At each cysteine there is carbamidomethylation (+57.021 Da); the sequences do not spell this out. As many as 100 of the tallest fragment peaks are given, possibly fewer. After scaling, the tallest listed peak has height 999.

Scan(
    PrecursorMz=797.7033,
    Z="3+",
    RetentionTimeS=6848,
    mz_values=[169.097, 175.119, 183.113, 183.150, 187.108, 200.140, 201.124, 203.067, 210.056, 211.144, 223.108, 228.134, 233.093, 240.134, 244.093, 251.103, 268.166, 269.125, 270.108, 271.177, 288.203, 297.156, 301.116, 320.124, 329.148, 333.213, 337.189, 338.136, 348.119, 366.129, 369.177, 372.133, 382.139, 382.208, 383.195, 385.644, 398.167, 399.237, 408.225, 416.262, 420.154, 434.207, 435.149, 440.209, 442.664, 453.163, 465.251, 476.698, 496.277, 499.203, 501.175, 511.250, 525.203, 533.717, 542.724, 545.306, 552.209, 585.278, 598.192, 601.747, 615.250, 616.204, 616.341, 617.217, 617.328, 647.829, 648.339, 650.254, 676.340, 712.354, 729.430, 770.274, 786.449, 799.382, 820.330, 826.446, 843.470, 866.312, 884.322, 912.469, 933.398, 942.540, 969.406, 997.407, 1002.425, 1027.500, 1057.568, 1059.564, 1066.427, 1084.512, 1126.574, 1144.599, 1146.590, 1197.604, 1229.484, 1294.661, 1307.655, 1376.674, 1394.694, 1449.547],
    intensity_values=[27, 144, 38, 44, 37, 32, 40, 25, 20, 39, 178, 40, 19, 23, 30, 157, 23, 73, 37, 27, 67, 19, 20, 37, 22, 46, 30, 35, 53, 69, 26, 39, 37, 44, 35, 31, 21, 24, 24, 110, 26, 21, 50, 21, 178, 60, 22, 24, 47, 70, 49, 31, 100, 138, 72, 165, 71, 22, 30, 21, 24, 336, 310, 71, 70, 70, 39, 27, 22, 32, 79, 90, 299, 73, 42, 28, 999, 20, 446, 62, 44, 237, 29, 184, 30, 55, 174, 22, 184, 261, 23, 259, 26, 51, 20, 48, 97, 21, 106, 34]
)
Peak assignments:
y1+ 175.119
IS-H2O internal 183.113
NI-CO internal 200.140
IS internal 201.124
SD internal 203.067
SY-CO internal 223.108
NI internal 228.134
SY-H2O internal 233.093
SY internal 251.103
PGN internal 269.125
DPG internal 270.108
y2-NH3+ 271.177
y2+ 288.203
SYS-H2O internal 320.124
AEQ internal 329.148
SYS internal 338.136
YSD-H2O internal 348.119
YSD internal 366.129
b3+ 372.133
HED internal 382.139
PGNI internal 382.208
b7++ 385.644
y3-NH3+ 399.237
y3+ 416.262
b8++ 442.664
SYSD internal 453.163
b9++ 499.203
b4+ 501.175
b10-H2O++ 533.717
b10++ 542.724
y4+ 545.306
b5-CH4SO+ 552.209
b5-H2O+ 598.192
b11-H2O++ 615.250
b5+ 616.204
y5+ 616.341
y6+ 729.430
b7+ 770.274
y7+ 786.449
y8-NH3+ 826.446
y8+ 843.470
b8-H2O+ 866.312
b8+ 884.322
y9+ 942.540
a9+ 969.406
b9+ 997.407
y10+ 1057.568
b10-H2O+ 1066.427
y11+ 1144.599
b11-H2O+ 1229.484
y12+ 1307.655
y13-H2O+ 1376.674
y13+ 1394.694
Possible sequences:
* M[+15.9949]SHEDPGNISYSDVGGLAEQIR: 99%
Formula: C99H155N29O38S
Calculated monoisotopic mass: 2390.0809 Da
Error: +3.0 ppm
Bond coverage: 18 of 21
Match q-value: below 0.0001
Protein: Probable 26S proteasome regulatory subunit 10B (rpt-4, O17071)
Residues: 139-160
Observed mass: 2390.088 Da
Stretches of unproven order: M1-H3, P6-G7

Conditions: The study covers Caenorhabditis elegans and Homo sapiens. Digestion protease: trypsin. How were the spectra acquired? On Q Exactive HF, using HCD.